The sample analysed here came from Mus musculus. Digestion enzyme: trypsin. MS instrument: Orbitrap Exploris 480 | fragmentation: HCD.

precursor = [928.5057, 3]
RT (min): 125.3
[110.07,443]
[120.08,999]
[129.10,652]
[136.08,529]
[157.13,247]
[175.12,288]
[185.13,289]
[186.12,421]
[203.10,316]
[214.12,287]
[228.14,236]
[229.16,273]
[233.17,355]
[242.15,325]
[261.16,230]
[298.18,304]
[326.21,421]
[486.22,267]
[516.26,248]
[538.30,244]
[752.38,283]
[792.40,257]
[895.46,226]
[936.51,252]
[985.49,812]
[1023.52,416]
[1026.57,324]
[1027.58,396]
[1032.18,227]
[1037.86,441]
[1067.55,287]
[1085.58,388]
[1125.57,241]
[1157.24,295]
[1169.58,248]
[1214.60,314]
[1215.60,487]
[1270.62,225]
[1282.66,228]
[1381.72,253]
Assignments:
203.10	b2
516.26	b5
936.51	b9
1067.55	b10
1282.66	b12
1381.72	b13
298.18	b3-18
110.07	imm(H)
120.08	imm(F)
Match: TTIEAIHGLMSQVIKDKLFNQINVA 0.90
Calculated monoisotopic mass: 2782.5051 Da
Precursor error: -3.5 ppm
Matched intensity: 24%
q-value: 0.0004
Protein's organism: Mus musculus
Measured neutral mass: 2782.495 Da
Residues whose order the peaks leave open: I3-A5, I6-L9, S11-Q12, I14-A25